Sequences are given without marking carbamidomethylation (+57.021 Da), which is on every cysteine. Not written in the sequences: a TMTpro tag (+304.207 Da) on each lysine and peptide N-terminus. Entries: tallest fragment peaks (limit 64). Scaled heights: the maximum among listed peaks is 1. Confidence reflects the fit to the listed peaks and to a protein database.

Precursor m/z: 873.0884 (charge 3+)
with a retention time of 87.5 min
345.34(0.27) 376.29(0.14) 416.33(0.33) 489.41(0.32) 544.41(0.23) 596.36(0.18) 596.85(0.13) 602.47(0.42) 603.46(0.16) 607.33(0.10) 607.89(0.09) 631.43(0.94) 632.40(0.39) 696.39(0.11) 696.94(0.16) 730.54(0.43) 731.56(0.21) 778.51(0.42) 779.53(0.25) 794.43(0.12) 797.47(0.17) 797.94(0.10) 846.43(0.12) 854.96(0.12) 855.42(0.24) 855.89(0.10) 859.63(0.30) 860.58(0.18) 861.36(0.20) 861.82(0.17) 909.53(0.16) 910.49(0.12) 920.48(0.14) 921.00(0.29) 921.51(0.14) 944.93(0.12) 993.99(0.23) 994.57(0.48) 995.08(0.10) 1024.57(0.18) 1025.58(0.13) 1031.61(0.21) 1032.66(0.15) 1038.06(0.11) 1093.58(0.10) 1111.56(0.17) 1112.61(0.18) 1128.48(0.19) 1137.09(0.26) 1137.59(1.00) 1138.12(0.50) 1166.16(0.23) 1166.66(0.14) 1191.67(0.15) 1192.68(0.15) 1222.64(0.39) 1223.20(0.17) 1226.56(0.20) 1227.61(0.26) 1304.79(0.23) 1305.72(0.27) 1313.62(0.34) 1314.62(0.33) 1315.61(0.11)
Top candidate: AILQEN[+0.9840]GCLSDSDMFSQAGLR 0.90
PTMs: deamidation on N6
Formula: C103[13C]7H178N28[15N]2O39S2
Precursor error: -1.9 ppm
From protein: Leucine-rich PPR motif-containing protein, mitochondrial (LRPPRC, P42704)
Protein positions: 493-513
Observed mass: 2616.243 Da
Residues the ladder does not order: N6-G7, G19-R21
Interpreted peaks:
345.34(0.27)[y3] 376.29(0.14)[b1] 416.33(0.33)[y4] 489.41(0.32)[b2] 544.41(0.23)[y5] 596.36(0.18)[?] 596.85(0.13)[?] 602.47(0.42)[b3] 603.46(0.16)[b3 13C] 607.33(0.10)[?] 607.89(0.09)[?] 631.43(0.94)[y6] 632.40(0.39)[y6 13C] 696.39(0.11)[b10++] 696.94(0.16)[?] 730.54(0.43)[b4] 731.56(0.21)[b4 13C] 778.51(0.42)[y7] 779.53(0.25)[y7 13C] 794.43(0.12)[?] 797.47(0.17)[b12++] 797.94(0.10)[?] 846.43(0.12)[?] 854.96(0.12)[b13++] 855.42(0.24)[?] 855.89(0.10)[?] 859.63(0.30)[b5] 860.58(0.18)[b5 13C] 861.36(0.20)[?] 861.82(0.17)[?] 909.53(0.16)[y8] 910.49(0.12)[?] 920.48(0.14)[b14++] 921.00(0.29)[?] 921.51(0.14)[?] 944.93(0.12)[?] 993.99(0.23)[b15++] 994.57(0.48)[?] 995.08(0.10)[?] 1024.57(0.18)[y9] 1025.58(0.13)[y9 13C] 1031.61(0.21)[b7] 1032.66(0.15)[b7 13C] 1038.06(0.11)[?] 1093.58(0.10)[?] 1111.56(0.17)[y10] 1112.61(0.18)[?] 1128.48(0.19)[?] 1137.09(0.26)[b18++] 1137.59(1.00)[?] 1138.12(0.50)[?] 1166.16(0.23)[?] 1166.66(0.14)[?] 1191.67(0.15)[b8] 1192.68(0.15)[?] 1222.64(0.39)[?] 1223.20(0.17)[?] 1226.56(0.20)[y11] 1227.61(0.26)[?] 1304.79(0.23)[b9] 1305.72(0.27)[?] 1313.62(0.34)[y12] 1314.62(0.33)[y12 13C] 1315.61(0.11)[?]

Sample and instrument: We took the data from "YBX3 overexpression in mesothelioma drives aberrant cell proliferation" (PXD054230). Organism of origin: Homo sapiens. The sample: material: cultured cells; extract: OOPS interface (RNA-bound proteins); mixed conditions: mesothelioma patient-derived cell lines 7T, 8T, 13T and healthy primary control cells. Peptides were generated by digestion with trypsin. Instrument: Orbitrap Fusion Lumos; fragmentation: CID. The fragment scans are low resolution (about ±0.5 m/z).